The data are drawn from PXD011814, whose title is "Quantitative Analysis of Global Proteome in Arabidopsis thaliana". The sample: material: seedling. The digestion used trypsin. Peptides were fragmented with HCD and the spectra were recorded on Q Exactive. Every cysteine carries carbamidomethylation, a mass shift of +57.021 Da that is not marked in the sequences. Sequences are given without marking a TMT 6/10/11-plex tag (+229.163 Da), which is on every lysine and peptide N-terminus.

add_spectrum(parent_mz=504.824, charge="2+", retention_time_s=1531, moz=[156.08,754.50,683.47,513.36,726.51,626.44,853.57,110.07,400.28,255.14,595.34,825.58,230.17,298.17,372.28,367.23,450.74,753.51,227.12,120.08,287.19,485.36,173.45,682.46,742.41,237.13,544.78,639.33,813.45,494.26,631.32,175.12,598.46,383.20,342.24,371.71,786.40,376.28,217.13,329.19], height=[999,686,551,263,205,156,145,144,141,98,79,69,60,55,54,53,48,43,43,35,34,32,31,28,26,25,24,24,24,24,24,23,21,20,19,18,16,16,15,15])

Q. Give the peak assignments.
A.
* 110.07 = imm. H
* 156.08 = y1
* 230.17 = intact tag
* 237.13 = y2-H2O
* 255.14 = y2
* 287.19 = b1
* 372.28 = a2
* 383.20 = y4
* 400.28 = b2
* 485.36 = a3
* 513.36 = b3
* 626.44 = b4
* 683.47 = b5
* 726.51 = a6
* 754.50 = b6
* 825.58 = a7
* 853.57 = b7

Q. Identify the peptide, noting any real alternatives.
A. GILLGAVH (prob. 99%)

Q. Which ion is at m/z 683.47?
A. That's b5 at m/z 683.47, in other words the first 5 residues (GILLG), charge 1+.

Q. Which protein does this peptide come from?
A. Ketol-acid reductoisomerase, chloroplastic (At3g58610, Q05758), residues 315 to 322.

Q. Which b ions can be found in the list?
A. b1, b2, b3, b4, b5, b6 and b7.

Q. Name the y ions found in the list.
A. y1, y2 and y4.